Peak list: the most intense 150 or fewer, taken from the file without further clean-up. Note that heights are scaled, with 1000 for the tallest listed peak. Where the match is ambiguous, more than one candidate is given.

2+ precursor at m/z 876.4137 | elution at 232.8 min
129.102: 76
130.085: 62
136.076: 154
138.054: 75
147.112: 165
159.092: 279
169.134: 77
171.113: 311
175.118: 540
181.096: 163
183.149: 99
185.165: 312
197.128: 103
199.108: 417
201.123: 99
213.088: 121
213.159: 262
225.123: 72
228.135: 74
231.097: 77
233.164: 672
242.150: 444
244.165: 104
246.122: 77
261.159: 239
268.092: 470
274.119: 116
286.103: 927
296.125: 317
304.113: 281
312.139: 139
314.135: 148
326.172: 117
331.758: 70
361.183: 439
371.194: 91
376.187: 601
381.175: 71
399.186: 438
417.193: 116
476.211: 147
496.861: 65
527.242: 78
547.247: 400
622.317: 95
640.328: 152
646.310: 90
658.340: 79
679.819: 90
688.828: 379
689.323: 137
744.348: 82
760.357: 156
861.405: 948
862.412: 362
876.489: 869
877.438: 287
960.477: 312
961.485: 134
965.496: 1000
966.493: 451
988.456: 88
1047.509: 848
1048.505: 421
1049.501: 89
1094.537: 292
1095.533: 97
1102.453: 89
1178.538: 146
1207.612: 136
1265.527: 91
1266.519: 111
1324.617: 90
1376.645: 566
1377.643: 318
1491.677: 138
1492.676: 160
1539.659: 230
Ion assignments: 175.118: y1, 361.183: y3, 476.211: y4, 547.247: y5, 646.310: y6, 760.357: y7, 861.405: y8, 960.477: y9, 1047.509: y10, 1178.538: y11, 1376.645: y13, 688.828: y13²⁺, 1491.677: y14, 261.159: b2, 376.187: b3, 679.819: y13-H2O²⁺, 233.164: a2, 171.113: int VA, 181.096: int PT-H2O, 199.108: int PT, 201.123: int VT, 213.088: int DP, 296.125: int DPT-H2O, 314.135: int DPT, 689.323: y13²⁺ iso1, 862.412: y8 iso1, 961.485: y9 iso1, 1048.505: y10 iso1, 1049.501: y10 iso2, 1377.643: y13 iso1, 1492.676: y14 iso1
Top hit: IFDPTMSVTNVADADR [0.99]
PTMs: none
Measured neutral mass: 1750.813 Da
Order not shown by the fragments: I1-F2, P4-T5, A14-D15
Likely co-fragmented peptide: DSTIQLEPLDSAATYK/2 at m/z 876.44, with 147.112: y1, 304.113: b3, 640.328: y6, 658.340: b6, 965.496: y9, 1094.537: y10, 1207.612: y11

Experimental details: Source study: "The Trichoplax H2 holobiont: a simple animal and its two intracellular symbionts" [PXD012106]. Sample species: Trichoplax sp. H2. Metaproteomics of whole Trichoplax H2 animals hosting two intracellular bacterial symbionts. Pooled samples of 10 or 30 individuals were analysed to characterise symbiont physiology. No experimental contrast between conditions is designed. Protease for the digest: trypsin. Note that the data were acquired on Q Exactive with HCD fragmentation.